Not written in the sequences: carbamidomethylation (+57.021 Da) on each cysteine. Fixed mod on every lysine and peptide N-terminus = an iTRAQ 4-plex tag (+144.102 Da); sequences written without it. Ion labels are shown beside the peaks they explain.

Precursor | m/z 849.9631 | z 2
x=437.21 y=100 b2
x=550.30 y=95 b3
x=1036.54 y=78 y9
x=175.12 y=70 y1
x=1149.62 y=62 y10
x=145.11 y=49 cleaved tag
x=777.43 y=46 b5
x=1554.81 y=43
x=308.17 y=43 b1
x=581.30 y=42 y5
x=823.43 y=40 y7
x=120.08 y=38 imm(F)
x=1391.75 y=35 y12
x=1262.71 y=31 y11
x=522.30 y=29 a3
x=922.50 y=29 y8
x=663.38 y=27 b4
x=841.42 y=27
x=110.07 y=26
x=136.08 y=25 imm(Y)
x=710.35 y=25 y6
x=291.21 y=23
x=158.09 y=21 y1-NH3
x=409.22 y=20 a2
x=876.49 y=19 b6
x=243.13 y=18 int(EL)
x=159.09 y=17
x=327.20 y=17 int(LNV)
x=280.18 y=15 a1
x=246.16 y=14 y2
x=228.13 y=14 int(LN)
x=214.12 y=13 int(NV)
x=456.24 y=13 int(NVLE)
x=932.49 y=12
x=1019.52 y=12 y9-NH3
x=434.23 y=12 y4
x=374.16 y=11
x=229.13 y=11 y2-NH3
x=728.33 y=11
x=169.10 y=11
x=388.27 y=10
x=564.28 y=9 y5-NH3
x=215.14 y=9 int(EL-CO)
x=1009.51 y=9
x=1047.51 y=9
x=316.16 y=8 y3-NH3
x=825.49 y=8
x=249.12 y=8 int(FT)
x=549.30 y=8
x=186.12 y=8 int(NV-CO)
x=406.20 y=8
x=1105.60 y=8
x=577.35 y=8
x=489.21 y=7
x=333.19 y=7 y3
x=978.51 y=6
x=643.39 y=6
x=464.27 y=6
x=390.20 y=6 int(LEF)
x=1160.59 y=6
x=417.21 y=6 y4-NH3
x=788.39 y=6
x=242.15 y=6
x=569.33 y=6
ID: YELLNVLEFTSAR - 0.99
Mods: only the fixed ones | Formula: C75[13C]3H123N18[15N]O23 | Calculated monoisotopic mass: 1697.9110 Da | Precursor mass error: +0.4 ppm | Bond coverage: 12 of 12 | Species: Mus musculus | Residues whose order the peaks leave open: none

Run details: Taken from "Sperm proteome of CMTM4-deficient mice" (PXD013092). Sampled organism(s): Mus musculus. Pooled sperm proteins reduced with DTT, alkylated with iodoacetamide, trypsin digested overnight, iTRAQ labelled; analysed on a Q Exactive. Conditions of this sample: material: sperm; itraq mix: Cmtm4 knockout and wild type. Protein cleavage by trypsin. The mass spectrometer was Q Exactive.